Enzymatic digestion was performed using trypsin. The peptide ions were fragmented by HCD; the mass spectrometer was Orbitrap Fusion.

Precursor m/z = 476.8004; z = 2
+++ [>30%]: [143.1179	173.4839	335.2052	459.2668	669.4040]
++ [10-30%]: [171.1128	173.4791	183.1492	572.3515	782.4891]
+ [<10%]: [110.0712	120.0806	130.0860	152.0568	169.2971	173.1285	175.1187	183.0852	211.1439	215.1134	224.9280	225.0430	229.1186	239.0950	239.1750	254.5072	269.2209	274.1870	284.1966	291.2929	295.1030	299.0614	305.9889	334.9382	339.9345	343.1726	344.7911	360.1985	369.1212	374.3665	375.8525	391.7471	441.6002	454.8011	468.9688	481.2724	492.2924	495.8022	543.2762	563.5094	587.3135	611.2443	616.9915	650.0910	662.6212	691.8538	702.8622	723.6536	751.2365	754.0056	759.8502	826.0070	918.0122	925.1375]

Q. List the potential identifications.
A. AVLPIVQGR
Conf.: very strong
Other possibilities: none close

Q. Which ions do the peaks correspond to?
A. 143.12: a2 | 171.11: b2 | 175.12: y1 | 183.15: LP-CO internal | 211.14: LP internal | 215.11: y2-NH3 | 284.20: b3 | 335.21: y6 2+ | 343.17: y3-NH3 | 360.20: y3 | 391.75: y7 2+ | 459.27: y4 | 572.35: y5 | 669.40: y6 | 782.49: y7

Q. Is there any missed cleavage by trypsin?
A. None.